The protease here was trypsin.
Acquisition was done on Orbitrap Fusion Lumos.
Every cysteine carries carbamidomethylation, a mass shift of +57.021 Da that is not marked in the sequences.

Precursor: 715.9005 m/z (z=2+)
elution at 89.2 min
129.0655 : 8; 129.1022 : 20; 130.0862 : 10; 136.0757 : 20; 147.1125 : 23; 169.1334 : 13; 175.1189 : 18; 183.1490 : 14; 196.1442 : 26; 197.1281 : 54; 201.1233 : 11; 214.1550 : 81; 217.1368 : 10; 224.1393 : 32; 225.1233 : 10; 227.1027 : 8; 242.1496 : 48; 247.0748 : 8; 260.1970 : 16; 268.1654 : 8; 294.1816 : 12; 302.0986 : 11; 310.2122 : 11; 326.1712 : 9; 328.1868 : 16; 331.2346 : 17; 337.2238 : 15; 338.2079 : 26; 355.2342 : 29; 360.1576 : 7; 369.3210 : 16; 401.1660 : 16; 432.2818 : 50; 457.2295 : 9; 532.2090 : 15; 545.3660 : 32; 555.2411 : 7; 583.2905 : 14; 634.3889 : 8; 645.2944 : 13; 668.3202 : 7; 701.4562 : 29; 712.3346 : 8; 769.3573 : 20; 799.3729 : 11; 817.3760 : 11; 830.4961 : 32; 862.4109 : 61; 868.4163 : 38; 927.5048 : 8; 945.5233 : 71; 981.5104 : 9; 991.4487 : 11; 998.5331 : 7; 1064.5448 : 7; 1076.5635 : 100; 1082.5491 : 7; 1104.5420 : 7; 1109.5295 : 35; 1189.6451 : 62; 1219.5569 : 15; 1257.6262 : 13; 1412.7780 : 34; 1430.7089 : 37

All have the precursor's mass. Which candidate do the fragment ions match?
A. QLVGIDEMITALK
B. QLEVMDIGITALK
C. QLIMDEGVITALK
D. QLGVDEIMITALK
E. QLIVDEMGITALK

Answer: C, QLIMDEGVITALK. b and y ions matched to peaks: 7 for A, 8 for B, 12 for C, 7 for D and 9 for E.

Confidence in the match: 99%
Matched peaks: y1 +K at 147.1125; y2 +L at 260.1970; y3 +A at 331.2346; y4 +T at 432.2818; y5 +I at 545.3660; y7 +GV at 701.4562; y8 +E at 830.4961; y9 +D at 945.5233; y10 +M at 1076.5635; y11 +I at 1189.6451; b2 +QL at 242.1496; b3 +I at 355.2342; y1-H2O at 129.1022; y1-NH3 at 130.0862; y9-H2O at 927.5048; b2-H2O at 224.1393; b2-NH3 at 225.1233; b3-H2O at 337.2238; b3-NH3 at 338.2079; b5-H2O at 583.2905; b6-H2O at 712.3346; b7-H2O at 769.3573; b8-H2O at 868.4163; b9-H2O at 981.5104; b10-H2O at 1082.5491; a2 at 214.1550; internal MD at 247.0748; internal DEG at 302.0986; internal IMD at 360.1576; internal DEGV at 401.1660